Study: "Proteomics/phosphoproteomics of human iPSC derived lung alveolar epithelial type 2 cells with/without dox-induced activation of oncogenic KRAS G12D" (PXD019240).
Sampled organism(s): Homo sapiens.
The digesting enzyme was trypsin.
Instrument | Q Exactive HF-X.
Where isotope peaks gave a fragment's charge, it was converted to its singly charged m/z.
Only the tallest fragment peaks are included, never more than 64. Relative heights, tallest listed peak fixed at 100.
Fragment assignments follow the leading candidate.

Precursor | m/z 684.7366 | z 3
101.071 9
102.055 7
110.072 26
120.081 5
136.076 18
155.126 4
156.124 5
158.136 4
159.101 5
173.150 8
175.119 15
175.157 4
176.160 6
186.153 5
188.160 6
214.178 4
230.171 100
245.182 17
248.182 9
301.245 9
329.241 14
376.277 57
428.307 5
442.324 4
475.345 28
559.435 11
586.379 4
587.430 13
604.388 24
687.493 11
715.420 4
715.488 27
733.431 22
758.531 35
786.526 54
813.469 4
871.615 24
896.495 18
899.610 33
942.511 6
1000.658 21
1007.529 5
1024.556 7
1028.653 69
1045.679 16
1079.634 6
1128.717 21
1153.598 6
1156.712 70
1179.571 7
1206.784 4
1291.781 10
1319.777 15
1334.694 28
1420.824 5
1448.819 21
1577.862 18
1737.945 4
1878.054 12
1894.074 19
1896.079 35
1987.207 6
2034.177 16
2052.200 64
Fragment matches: 230.171 = tag ion | 1156.712 = b6 | 1028.653 = b5 | 2052.200 = precursor | 376.277 = y1 | 786.526 = b3 | 758.531 = a3 | 899.610 = b4 | 475.345 = y2 | 715.488 = b2 | 604.388 = y3 | 871.615 = a4 | 733.431 = y4 | 1000.658 = a5 | 1448.819 = b8 | 1128.717 = a6 | 1577.862 = b9 | 136.076 = immonium Y | 896.495 = y5 | 1319.777 = b7 | 587.430 = b1 | 687.493 = a2 | 559.435 = a1 | 1291.781 = a7 | 101.071 = immonium Q | 1024.556 = y6 | 102.055 = immonium E | 1153.598 = y7 | 1007.529 = y6-NH3 | 1420.824 = a8 | 586.379 = y3-H2O | 715.420 = y4-H2O
Interpretation: (tmt)-K(tmt)QALEQYEEVK(tmt)
Posterior probability: 99%
Runners-up: none in contention
PTMs: a TMT 6/10/11-plex tag on the N-terminus, a TMT 6/10/11-plex tag on K1 and a TMT 6/10/11-plex tag on K11
Elemental formula: C84[13C]12H157N18[15N]3O27
Monoisotopic mass: 2051.1871 Da
Precursor error: +0.4 ppm
Intensity explained: 72%
Bond coverage: 10 of 10
Species: Homo sapiens
Residues the ladder does not order: none